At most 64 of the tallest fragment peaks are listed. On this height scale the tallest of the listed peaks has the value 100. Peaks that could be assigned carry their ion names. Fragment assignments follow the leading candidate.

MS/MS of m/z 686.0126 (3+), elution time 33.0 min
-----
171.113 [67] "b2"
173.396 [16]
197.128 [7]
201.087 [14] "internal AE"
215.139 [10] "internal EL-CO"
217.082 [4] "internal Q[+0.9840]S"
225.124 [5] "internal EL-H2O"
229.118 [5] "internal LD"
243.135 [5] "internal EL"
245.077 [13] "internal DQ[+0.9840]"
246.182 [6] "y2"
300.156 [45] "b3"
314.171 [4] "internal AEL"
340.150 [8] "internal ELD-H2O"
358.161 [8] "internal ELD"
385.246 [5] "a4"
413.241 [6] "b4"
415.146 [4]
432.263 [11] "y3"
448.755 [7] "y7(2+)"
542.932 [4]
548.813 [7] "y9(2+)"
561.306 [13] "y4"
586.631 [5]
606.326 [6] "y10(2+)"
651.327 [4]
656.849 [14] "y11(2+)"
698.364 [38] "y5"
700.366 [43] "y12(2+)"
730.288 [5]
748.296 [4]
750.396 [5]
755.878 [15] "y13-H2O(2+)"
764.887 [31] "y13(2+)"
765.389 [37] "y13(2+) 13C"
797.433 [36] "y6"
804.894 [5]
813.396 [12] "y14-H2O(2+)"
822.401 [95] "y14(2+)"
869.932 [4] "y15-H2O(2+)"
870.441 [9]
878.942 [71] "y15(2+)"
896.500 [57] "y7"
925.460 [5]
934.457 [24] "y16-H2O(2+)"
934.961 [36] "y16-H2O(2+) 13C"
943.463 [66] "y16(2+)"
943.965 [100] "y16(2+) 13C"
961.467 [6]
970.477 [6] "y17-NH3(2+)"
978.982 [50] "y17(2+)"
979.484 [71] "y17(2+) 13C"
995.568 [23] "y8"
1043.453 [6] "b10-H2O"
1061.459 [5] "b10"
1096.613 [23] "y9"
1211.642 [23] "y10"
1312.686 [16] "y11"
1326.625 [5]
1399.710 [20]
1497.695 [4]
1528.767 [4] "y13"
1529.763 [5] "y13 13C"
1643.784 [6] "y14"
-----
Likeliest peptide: VAELDQ[+0.9840]STDTVVVHEWVK
Confidence: very high
Calculated mass: 2055.0161 Da
Cleavages seen: 16 of 17
Protein: 2,3,4,5-tetrahydropyridine-2,6-dicarboxylate N-succinyltransferase (dapD, A0A0D8FWR3)
Location: 42-59
Species: Ferrimicrobium acidiphilum
Order taken from the database: V17-K18

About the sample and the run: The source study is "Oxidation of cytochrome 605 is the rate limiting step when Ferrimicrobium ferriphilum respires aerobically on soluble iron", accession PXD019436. In terms of species, the sample is from Ferrimicrobium acidiphilum DSM 19497. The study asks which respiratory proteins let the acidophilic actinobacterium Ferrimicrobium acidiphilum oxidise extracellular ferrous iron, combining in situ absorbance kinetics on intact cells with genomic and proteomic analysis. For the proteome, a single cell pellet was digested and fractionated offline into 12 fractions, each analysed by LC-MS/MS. The sample: run type: fraction series; strain: DSM 19497; material: cells; fraction: basic reverse phase fraction 07. Proteolytic enzyme: trypsin. The spectra come from Orbitrap Fusion, and fragmentation was by HCD.